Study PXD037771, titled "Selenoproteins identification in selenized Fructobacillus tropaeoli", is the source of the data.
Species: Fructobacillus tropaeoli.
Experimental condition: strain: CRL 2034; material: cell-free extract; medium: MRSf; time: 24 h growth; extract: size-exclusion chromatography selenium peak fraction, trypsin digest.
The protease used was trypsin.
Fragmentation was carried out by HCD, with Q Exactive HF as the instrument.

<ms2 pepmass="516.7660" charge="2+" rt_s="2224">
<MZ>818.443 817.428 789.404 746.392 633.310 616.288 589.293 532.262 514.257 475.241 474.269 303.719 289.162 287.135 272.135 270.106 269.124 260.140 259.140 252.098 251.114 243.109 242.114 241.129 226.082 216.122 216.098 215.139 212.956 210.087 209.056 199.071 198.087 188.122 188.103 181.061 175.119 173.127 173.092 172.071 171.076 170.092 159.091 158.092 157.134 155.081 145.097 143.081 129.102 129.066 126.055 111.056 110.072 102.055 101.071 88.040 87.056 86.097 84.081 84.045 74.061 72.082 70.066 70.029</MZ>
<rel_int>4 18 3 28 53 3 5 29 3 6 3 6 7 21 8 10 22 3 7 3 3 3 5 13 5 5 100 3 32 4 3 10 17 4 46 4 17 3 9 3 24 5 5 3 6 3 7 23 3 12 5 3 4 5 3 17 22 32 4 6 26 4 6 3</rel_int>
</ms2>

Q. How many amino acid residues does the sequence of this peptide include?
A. Residues: 9.

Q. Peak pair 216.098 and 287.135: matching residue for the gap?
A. A difference of 71.037 is observed; it matches alanine (A), residue mass 71.037.

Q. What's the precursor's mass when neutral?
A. M = (m/z − 1.00728) × 2 = 1031.517 Da.

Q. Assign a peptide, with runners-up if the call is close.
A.
1. NTALTGWNR: 99%

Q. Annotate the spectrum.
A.
y1 175.119
y2 289.162
y3 475.241
y4 532.262
y5 633.310
y6 746.392
y7 817.428
b2 216.098
b3 287.135
y1-NH3 158.092
y2-NH3 272.135
y5-NH3 616.288
b2-H2O 198.087
b2-NH3 199.071
b3-H2O 269.124
b3-NH3 270.106
a1 87.056
a2 188.103
a3 259.140
int. TA-CO 145.097
int. TA-H2O 155.081
int. TA 173.092
int. LT 215.139
Imm-T 74.061
Imm-L/I 86.097
Imm-W 159.091

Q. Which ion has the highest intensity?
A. Ion b2 is the peak at m/z 216.098: the first 2 residues (NT), charge 1+.

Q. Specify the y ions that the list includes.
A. y1, y2, y3, y4, y5, y6 and y7.

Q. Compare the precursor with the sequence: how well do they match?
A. The error is +2.5 ppm relative to the theoretical m/z of 516.7647.